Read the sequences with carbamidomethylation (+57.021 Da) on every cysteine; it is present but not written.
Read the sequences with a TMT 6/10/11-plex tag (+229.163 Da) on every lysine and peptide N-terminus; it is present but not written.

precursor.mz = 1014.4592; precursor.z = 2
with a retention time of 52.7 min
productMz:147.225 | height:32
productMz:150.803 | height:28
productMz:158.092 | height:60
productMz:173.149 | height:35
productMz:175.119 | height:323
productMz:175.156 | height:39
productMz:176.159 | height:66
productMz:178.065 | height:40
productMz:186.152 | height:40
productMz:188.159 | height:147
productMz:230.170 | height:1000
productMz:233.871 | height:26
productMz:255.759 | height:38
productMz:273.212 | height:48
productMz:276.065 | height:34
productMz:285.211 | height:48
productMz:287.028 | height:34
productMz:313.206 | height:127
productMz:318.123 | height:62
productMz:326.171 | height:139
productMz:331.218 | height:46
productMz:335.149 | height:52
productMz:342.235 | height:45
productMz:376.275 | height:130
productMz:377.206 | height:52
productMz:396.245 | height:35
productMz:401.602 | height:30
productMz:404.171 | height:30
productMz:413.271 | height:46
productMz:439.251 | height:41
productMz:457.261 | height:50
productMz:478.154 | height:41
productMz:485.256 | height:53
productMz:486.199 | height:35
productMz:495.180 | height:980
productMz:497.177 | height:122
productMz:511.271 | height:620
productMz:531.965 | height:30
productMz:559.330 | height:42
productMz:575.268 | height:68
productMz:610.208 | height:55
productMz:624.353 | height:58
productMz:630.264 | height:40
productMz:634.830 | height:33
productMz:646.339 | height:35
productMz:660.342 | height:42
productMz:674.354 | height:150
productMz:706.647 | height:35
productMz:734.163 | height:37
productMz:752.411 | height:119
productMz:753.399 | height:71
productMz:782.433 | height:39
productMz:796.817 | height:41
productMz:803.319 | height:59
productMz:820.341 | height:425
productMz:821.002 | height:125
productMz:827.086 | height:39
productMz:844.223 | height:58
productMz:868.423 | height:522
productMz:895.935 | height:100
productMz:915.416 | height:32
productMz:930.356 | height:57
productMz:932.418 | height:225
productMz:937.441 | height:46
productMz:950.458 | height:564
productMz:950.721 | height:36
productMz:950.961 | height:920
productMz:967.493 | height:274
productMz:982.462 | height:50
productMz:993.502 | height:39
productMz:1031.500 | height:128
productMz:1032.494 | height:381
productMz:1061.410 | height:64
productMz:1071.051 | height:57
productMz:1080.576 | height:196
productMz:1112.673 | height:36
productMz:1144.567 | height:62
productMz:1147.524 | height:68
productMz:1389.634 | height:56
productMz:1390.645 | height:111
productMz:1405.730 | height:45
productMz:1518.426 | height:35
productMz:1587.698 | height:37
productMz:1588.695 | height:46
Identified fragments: y1 +R = 175.119, y2 +C = 335.149, y3 +C = 495.180, y4 +D = 610.208, y6 +PL = 820.341, y8 +VI = 1032.494, y9 +D = 1147.524, b1 +M[Oxidation] = 377.206, y1-NH3 = 158.092, y2-NH3 = 318.123, y3-NH3 = 478.154, y6-NH3 = 803.319, y7-H2O = 915.416, b3-CH4SO = 575.268, b6-CH4SO = 932.418, b8-CH4SO = 1144.567, precursor-CH4SO++ = 982.462, internal PLD = 326.171, internal PLDC = 486.199, whole tag = 230.170
Candidate: M[Oxidation]M[Oxidation]DLEDVIPLDCCR (99%)
Mods: oxidation on M1 and oxidation on M2; Formula: C79[13C]4H139N20[15N]O29S4; Explained intensity: 39%; Backbone bonds with an ion: 8 of 13; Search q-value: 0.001; Precursor neutral mass: 2026.904 Da; Order not shown by the fragments: M2-E5, V7-I8, P9-L10

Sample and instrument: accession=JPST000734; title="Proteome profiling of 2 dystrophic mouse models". Material from Mus musculus was analysed. The sample: strain: C57BL/6 background; material: tibialis anterior muscle; health: mixed: healthy and Duchenne muscular dystrophy models; time: 16 weeks of age; multiplexed genotypes: wild type, mdx, mdx52 (3 mice each); fraction: IEF fraction 06. Protease used: trypsin. Spectra from Q Exactive, fragmentation method HCD.